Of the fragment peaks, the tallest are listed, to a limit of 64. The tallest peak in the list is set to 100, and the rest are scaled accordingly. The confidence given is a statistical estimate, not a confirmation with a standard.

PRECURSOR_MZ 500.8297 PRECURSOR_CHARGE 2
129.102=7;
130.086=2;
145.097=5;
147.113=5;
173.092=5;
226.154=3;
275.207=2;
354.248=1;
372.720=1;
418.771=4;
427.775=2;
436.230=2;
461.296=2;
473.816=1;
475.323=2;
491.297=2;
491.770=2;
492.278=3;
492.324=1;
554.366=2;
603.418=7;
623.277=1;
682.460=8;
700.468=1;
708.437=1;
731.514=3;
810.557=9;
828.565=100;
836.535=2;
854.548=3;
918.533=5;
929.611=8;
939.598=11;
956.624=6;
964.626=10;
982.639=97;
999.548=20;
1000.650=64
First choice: ATPKKSIKK
Probability correct: 0.99
PTMs: none | Theoretical neutral mass: 999.6441 Da | Share of listed intensity explained: 59% | Bond coverage: 7 of 8 | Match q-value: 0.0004 | From protein: Histone H1.3 (H1-3, P16402) | Taxon: Homo sapiens | Order taken from the database: S6-I7
Annotation:
129.10 y_1-H2O+
130.09 y_1-NH3+
145.10 a_2+
147.11 y_1+
173.09 b_2+
275.21 y_2+
354.25 int PKK
418.77 b_8-H2O++
427.78 b_8++
475.32 y_4+
554.37 int PKKSI
603.42 y_5+
682.46 int PKKSIK
708.44 b_7-H2O+
731.51 y_6+
810.56 y_7-H2O+
828.57 y_7+
836.54 b_8-H2O+
854.55 b_8+
929.61 y_8+
1000.65 p+

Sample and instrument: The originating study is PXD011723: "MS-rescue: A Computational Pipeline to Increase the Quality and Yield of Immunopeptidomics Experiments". The sample was taken from Homo sapiens. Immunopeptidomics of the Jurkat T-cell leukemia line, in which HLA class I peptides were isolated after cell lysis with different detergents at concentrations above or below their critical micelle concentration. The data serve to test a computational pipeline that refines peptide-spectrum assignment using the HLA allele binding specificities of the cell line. Experimental condition: strain: Jurkat; material: cells; health: T-cell acute lymphoblastic leukemia; treatment: lysis with sodium deoxycholate; dose: 0.25% (w/v); extract: HLA class I immunoprecipitation (W6/32); fraction: pooled odd fractions. The analysis was done without digesting the sample with a protease. Data acquired on Orbitrap Fusion Lumos.